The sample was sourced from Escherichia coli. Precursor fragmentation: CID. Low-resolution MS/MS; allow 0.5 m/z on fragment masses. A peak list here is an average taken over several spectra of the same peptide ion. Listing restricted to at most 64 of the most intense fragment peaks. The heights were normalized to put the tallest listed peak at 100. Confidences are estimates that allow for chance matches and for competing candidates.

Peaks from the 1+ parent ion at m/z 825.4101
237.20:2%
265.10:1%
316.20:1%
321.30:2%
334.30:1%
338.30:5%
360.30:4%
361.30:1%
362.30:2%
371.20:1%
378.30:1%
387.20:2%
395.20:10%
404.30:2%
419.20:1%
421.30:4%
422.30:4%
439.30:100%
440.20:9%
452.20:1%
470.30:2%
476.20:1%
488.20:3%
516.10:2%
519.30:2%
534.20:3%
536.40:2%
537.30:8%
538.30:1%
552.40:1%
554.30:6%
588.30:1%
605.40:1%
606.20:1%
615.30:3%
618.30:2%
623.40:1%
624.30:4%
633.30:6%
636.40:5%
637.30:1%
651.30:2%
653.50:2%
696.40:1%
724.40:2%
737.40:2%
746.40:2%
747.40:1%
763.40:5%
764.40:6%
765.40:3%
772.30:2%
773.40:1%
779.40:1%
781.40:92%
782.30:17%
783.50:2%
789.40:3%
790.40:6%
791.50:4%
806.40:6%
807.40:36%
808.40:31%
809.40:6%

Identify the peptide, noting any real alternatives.
TAVDTYR [high]

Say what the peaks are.
y(3) 439.30; y(3) M+1 440.20; p-H2O 807.40

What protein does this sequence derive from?
Aconitate hydratase B (acnB, P36683), residues 836 to 842.